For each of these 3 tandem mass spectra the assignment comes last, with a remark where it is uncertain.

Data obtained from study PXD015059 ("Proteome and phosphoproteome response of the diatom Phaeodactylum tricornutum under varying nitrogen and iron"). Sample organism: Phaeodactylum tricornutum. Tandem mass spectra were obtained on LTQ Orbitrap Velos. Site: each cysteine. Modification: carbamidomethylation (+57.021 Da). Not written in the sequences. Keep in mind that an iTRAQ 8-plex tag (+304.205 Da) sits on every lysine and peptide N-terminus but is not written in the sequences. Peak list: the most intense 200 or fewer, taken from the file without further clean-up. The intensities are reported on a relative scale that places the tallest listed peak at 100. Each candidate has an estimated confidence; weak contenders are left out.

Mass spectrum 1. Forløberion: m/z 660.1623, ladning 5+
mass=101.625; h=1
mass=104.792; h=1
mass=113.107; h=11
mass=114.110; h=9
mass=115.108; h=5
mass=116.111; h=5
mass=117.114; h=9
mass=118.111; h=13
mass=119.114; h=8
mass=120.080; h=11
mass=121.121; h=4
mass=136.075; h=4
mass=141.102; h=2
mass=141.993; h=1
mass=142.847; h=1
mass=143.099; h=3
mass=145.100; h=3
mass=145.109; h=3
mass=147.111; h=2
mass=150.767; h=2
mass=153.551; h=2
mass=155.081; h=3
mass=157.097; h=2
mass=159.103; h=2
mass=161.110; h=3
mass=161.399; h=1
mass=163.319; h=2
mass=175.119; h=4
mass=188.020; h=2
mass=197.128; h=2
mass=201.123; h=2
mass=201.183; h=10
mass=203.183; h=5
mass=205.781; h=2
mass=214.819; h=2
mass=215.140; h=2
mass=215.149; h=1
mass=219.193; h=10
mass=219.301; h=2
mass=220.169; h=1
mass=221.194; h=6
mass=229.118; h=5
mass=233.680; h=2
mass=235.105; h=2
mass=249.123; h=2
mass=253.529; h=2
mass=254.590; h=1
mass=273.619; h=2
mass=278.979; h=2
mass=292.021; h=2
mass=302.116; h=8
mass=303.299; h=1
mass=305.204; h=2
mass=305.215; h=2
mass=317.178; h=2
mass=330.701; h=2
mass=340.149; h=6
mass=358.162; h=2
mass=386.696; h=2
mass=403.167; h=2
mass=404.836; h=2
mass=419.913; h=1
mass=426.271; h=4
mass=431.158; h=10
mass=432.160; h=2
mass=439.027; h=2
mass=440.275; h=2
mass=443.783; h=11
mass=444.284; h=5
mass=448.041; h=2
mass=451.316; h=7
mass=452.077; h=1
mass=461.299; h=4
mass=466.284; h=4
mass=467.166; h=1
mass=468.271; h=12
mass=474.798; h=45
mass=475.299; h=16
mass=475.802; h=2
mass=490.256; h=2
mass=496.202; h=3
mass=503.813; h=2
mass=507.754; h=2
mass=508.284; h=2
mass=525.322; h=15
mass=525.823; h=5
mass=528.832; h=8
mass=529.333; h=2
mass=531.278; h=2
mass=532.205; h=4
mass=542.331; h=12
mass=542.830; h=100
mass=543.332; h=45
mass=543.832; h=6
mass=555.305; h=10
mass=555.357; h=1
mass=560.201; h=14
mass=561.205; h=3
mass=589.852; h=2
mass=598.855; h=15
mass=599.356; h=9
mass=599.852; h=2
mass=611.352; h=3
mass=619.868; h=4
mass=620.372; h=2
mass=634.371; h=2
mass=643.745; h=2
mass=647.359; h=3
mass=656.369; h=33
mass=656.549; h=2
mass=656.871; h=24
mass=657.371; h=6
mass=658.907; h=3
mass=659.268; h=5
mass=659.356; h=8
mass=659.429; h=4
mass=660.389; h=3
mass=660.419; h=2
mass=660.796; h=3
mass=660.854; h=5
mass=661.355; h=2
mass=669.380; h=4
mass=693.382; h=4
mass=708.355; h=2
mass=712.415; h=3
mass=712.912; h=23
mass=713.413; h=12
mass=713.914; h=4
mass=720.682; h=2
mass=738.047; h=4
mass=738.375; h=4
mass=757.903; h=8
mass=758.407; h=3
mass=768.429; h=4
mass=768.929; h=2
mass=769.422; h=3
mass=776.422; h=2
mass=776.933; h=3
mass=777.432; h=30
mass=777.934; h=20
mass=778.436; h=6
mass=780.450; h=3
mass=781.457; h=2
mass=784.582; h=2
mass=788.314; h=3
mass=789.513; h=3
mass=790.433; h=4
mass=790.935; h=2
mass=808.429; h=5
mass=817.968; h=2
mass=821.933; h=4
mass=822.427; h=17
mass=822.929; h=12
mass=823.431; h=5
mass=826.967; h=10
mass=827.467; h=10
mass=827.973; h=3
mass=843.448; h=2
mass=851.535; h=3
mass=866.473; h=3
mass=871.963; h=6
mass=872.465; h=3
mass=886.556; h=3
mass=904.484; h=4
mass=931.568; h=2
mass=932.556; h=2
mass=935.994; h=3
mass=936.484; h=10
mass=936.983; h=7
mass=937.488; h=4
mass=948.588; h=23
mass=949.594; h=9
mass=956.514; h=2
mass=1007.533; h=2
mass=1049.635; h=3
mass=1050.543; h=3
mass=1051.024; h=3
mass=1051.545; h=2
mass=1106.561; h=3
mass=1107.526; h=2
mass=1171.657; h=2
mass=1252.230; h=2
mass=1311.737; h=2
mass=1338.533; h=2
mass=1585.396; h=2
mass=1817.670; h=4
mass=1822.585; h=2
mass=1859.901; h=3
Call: YSPKPGM[Oxidation]EEVEIDFTPPFKR via the M+1 peak - 0.98
Modified residues: oxidation on M7 | Neutral mass: 3295.775 Da (M+1 peak)
Peak annotations: 113.107 tag reporter | 114.110 tag reporter | 115.108 tag reporter | 116.111 tag reporter | 117.114 tag reporter | 118.111 tag reporter | 119.114 tag reporter | 121.121 tag reporter | 136.075 immonium Y | 155.081 int. PG | 175.119 y1 | 201.123 int. EV-CO | 229.118 int. EV | 249.123 int. FT | 302.116 int. PGM[Oxidation] | 305.215 whole tag | 340.149 int. EEV-H2O | 358.162 int. EEV | 426.271 y4^2 | 431.158 int. PGM[Oxidation]E | 432.160 int. PGM[Oxidation]E 13C | 440.275 a1 | 466.284 y5-NH3^2 | 468.271 b1 | 474.798 y5^2 | 475.299 y5^2 13C | 475.802 y5^2 13C2 | 525.322 y6^2 | 525.823 y6^2 13C | 542.830 b4^2 | 543.332 b4^2 13C | 543.832 b4^2 13C2 | 555.305 b2 | 560.201 int. PGM[Oxidation]EE | 561.205 int. PGM[Oxidation]EE 13C | 589.852 y7-H2O^2 | 598.855 y7^2 | 599.356 y7^2 13C | 599.852 y7^2 13C2 | 611.352 b6-NH3^2 | 619.868 b6^2 | 620.372 b6^2 13C | 647.359 y8-H2O^2 | 656.369 y8^2 | 656.549 p-NH3^5 | 656.871 y8^2 13C | 657.371 y8^2 13C2 | 659.268 int. PGM[Oxidation]EEV | 693.382 b7^2 | 712.912 y9^2 | 713.413 y9^2 13C | 713.914 y9^2 13C2 | 738.047 y16^3 | 738.375 y16^3 13C | 757.903 b8^2 | 758.407 b8^2 13C | 768.429 y10-H2O^2 | 768.929 y10-H2O^2 13C | 769.422 y10-H2O^2 13C2 | 777.432 y10^2 | 777.934 y10^2 13C | 778.436 y10^2 13C2 | 817.968 y11-H2O^2 | 822.427 b9^2 | 822.929 b9^2 13C | 823.431 b9^2 13C2 | 826.967 y11^2 | 827.467 y11^2 13C | 827.973 y11^2 13C2 | 851.535 y4 | 871.963 b10^2 | 872.465 b10^2 13C | 931.568 y5-NH3 | 932.556 y5-NH3 13C | 936.484 b11^2 | 936.983 b11^2 13C | 937.488 b11^2 13C2 | 948.588 y5 | 949.594 y5 13C | 1049.635 y6 | 1050.543 b13^2 | 1106.561 y16^2 | 1311.737 y8

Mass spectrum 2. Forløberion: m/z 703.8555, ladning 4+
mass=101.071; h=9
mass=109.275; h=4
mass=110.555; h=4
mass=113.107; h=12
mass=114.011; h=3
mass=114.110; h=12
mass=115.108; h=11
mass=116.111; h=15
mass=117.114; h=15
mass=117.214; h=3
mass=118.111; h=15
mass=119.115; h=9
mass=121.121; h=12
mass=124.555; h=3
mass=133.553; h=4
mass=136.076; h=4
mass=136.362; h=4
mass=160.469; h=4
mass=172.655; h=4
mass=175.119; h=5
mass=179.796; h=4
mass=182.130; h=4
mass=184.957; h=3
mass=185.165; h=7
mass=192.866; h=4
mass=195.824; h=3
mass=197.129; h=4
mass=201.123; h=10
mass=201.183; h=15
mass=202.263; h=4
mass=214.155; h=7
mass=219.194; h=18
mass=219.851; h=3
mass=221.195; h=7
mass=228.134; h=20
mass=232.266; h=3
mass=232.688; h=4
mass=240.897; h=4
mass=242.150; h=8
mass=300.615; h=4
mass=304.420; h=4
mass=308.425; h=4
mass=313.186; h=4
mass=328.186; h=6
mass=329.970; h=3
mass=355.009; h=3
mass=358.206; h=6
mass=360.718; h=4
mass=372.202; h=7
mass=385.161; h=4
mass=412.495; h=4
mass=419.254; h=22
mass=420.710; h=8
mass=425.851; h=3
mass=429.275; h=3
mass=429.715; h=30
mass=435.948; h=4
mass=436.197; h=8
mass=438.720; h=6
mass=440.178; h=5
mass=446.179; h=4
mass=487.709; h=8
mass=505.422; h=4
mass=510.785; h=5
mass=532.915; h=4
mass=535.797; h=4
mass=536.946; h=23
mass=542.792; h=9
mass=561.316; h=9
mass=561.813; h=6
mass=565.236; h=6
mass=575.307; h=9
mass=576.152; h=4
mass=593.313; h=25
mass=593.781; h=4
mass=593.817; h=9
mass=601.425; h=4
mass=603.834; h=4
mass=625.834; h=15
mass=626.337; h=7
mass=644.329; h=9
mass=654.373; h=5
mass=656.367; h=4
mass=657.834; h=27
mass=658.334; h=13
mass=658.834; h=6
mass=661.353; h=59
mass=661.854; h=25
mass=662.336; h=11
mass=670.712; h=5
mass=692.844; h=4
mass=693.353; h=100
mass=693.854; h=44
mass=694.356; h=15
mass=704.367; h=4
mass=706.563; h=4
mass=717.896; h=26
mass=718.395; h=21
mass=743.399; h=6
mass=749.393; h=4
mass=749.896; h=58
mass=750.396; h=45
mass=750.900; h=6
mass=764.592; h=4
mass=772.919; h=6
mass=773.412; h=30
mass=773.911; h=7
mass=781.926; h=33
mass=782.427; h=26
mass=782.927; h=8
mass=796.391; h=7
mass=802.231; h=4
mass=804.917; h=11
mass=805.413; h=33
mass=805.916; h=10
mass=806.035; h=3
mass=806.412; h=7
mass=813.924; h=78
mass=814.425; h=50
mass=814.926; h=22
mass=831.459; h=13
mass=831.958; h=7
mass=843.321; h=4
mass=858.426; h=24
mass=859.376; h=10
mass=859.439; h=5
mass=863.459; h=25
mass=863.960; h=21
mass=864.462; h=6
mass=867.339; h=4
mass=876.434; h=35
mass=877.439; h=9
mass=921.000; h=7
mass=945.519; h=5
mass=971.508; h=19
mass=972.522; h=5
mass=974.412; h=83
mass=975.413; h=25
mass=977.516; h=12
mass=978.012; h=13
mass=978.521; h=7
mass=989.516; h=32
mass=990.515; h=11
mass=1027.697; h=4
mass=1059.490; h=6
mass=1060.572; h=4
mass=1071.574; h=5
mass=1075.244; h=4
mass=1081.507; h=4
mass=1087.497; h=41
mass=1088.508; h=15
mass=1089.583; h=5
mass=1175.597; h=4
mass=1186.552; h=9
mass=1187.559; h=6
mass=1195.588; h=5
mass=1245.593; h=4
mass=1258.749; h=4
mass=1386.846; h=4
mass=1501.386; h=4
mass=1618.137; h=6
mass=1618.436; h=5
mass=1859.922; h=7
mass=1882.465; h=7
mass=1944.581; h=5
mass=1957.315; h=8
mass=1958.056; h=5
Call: NS[Phospho]SSVDLVQLAETSKENM[Oxidation]R - 0.50 or NSS[Phospho]SVDLVQLAETSKENM[Oxidation]R - 0.40 or NSSS[Phospho]VDLVQLAETSKENM[Oxidation]R - 0.10
Localization is not certain.
Neutral mass: 2811.393 Da
Peak annotations, taking the likeliest candidate: 101.071 immonium Q | 113.107 tag reporter | 114.110 tag reporter | 115.108 tag reporter | 116.111 tag reporter | 117.114 tag reporter | 118.111 tag reporter | 119.115 tag reporter | 121.121 tag reporter | 175.119 y1 | 214.155 int. QL-CO | 228.134 int. VQ | 242.150 int. QL | 313.186 int. QLA | 328.186 int. VDL | 372.202 y3-CH4SO | 419.254 b1 | 436.197 y3 | 510.785 y6-CH4SO^2 | 542.792 y6^2 | 561.316 y7-CH4SO^2 | 561.813 y7-CH4SO^2 13C | 565.236 y4 | 575.307 b3-H3PO4 | 593.313 y7^2 | 593.817 y7^2 13C | 625.834 y8-CH4SO^2 | 626.337 y8-CH4SO^2 13C | 657.834 y8^2 | 658.334 y8^2 13C | 658.834 y8^2 13C2 | 661.353 y9-CH4SO^2 | 661.854 y9-CH4SO^2 13C | 662.336 b4-H3PO4 | 693.353 y9^2 | 693.854 y9^2 13C | 694.356 y9^2 13C2 | 717.896 y10-CH4SO^2 | 718.395 y10-CH4SO^2 13C | 749.896 y10^2 | 750.396 y10^2 13C | 750.900 y10^2 13C2 | 781.926 y11-CH4SO^2 | 782.427 y11-CH4SO^2 13C | 782.927 y11-CH4SO^2 13C2 | 804.917 y11-H2O^2 | 805.413 y11-NH3^2 | 805.916 y11-NH3^2 13C | 806.412 y11-NH3^2 13C2 | 813.924 y11^2 | 814.425 y11^2 13C | 814.926 y11^2 13C2 | 831.459 y12-CH4SO^2 | 831.958 y12-CH4SO^2 13C | 863.459 y12^2 | 863.960 y12^2 13C | 864.462 y12^2 13C2 | 876.434 b6-H3PO4 | 877.439 b6-H3PO4 13C | 945.519 y14-CH4SO^2 | 974.412 b6 | 975.413 b6 13C | 977.516 y14^2 | 978.012 y14^2 13C | 978.521 y14^2 13C2 | 989.516 b7-H3PO4 | 990.515 b7-H3PO4 13C | 1059.490 a7 | 1087.497 b7 | 1088.508 b7 13C

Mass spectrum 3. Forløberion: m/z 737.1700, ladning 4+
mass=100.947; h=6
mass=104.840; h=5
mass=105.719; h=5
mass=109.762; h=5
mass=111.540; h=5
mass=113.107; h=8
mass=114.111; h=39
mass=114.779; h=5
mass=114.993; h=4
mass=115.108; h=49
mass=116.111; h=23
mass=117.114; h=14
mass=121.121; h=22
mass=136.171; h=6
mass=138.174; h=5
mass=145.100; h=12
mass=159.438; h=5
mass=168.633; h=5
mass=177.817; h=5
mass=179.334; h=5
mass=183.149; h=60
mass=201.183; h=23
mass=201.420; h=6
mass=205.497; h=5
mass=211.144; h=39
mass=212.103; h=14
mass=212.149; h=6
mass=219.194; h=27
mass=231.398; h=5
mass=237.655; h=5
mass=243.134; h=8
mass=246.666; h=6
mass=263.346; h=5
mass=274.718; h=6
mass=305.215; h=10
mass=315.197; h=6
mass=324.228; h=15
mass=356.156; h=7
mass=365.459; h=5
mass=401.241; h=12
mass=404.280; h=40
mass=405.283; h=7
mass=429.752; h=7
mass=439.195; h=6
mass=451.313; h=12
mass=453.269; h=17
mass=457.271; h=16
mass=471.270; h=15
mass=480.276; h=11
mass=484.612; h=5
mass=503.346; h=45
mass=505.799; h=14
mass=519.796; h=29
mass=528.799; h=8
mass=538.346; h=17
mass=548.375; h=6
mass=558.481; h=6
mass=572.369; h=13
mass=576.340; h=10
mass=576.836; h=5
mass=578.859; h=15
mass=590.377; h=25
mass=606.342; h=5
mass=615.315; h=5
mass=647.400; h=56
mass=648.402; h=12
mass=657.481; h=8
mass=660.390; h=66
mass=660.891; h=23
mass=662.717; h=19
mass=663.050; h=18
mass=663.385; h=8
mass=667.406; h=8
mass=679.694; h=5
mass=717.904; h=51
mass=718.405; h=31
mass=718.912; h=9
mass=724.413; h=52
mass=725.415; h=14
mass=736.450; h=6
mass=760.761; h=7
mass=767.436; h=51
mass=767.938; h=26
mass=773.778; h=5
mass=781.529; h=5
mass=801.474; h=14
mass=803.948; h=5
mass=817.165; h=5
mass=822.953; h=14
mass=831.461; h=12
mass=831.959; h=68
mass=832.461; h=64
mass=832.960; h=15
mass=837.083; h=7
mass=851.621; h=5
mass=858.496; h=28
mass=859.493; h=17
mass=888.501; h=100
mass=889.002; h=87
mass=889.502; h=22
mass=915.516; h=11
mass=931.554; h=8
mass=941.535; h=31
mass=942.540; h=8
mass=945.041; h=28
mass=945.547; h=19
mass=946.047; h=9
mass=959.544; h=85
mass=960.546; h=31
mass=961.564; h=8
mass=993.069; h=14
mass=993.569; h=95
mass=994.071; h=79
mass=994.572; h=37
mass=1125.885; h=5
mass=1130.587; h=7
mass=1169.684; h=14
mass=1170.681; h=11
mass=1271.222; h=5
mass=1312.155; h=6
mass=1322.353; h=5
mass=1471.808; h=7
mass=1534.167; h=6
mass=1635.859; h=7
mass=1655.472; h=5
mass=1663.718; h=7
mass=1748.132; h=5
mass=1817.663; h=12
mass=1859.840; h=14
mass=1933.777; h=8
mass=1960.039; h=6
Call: VVSGPGGTPIIEVDYKGESK via the M+1 peak - 0.99
Modified residues: only the fixed ones | Neutral mass: 2944.651 Da (M+1 peak)
Peak annotations: 113.107 tag reporter | 114.111 tag reporter | 115.108 tag reporter | 116.111 tag reporter | 117.114 tag reporter | 121.121 tag reporter | 183.149 int. PI-CO | 211.144 int. PI | 212.103 int. GPG | 212.149 int. PI 13C | 243.134 int. IE | 305.215 whole tag | 324.228 int. PII | 404.280 b1 | 405.283 b1 13C | 451.313 y1 | 453.269 int. PIIE | 503.346 b2 | 538.346 y2 | 572.369 b3-H2O | 578.859 y5^2 | 590.377 b3 | 647.400 b4 | 648.402 b4 13C | 660.390 y6^2 | 660.891 y6^2 13C | 662.717 y12^3 | 663.050 y12^3 13C | 663.385 y12^3 13C2 | 717.904 y7^2 | 718.405 y7^2 13C | 718.912 y7^2 13C2 | 724.413 y4 | 725.415 y4 13C | 767.436 y8^2 | 767.938 y8^2 13C | 801.474 b6 | 822.953 y9-H2O^2 | 831.959 y9^2 | 832.461 y9^2 13C | 832.960 y9^2 13C2 | 858.496 b7 | 859.493 b7 13C | 888.501 y10^2 | 889.002 y10^2 13C | 889.502 y10^2 13C2 | 931.554 a8 | 941.535 b8-H2O | 942.540 b8-H2O 13C | 945.041 y11^2 | 945.547 y11^2 13C | 946.047 y11^2 13C2 | 959.544 b8 | 960.546 b8 13C | 961.564 b8 13C2 | 993.569 y12^2 | 994.071 y12^2 13C | 994.572 y12^2 13C2 | 1169.684 b10 | 1170.681 b10 13C